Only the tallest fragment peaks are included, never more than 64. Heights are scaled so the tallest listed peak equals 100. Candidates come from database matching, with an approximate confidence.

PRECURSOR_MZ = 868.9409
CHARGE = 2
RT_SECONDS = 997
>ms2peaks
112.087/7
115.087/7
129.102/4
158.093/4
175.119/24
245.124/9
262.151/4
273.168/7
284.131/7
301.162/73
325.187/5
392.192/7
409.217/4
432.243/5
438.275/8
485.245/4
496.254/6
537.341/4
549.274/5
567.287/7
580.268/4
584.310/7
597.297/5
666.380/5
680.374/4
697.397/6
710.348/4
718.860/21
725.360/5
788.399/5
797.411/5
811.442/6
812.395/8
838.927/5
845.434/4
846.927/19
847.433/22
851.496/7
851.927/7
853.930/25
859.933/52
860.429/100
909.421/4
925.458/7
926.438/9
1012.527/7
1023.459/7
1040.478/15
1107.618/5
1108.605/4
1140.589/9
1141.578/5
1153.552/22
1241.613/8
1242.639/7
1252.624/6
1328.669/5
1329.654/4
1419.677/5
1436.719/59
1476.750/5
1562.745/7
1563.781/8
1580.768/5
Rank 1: SGRPSVLNNSQTSFSR
Estimated confidence: 99%
Mods: none
Elemental formula: C71H117N25O26
Precursor mass error: +4.1 ppm
Matched intensity: 75%
Bond coverage: 12 of 15
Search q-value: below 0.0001
Precursor neutral mass: 1735.867 Da
Order not shown by the fragments: S1-R3, P4-S5
Identified fragments:
imm(R-NH3): 112.087
y1-NH3: 158.093
y1: 175.119
y2-NH3: 245.124
y2: 262.151
a3: 273.168
b3-NH3: 284.131
b3: 301.162
y3-NH3: 392.192
y3: 409.217
b5: 485.245
y4: 496.254
b6-NH3: 567.287
y5-NH3: 580.268
b6: 584.310
y5: 597.297
b7-NH3: 680.374
b7: 697.397
y13-NH3^2+: 710.348
y13^2+: 718.860
y6: 725.360
y14-NH3^2+: 788.399
b8: 811.442
y7: 812.395
prec-H2O^2+: 859.933
prec-NH3^2+: 860.429
y8-NH3: 909.421
y8: 926.438
b10: 1012.527
y9-NH3: 1023.459
y9: 1040.478
b11: 1140.589
y10: 1153.552
b12: 1241.613
y11: 1252.624
b13: 1328.669
y13-NH3: 1419.677
y13: 1436.719
b15: 1562.745

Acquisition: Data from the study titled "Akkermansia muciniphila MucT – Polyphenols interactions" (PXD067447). Species: Akkermansia muciniphila ATCC BAA-835. Sample conditions: strain: MucT (ATCC BAA-835); material: cells; medium: basal medium; treatment: vehicle control; time: 12 h. The enzyme used for digestion was trypsin. Instrument and fragmentation method: Orbitrap Exploris 480, HCD.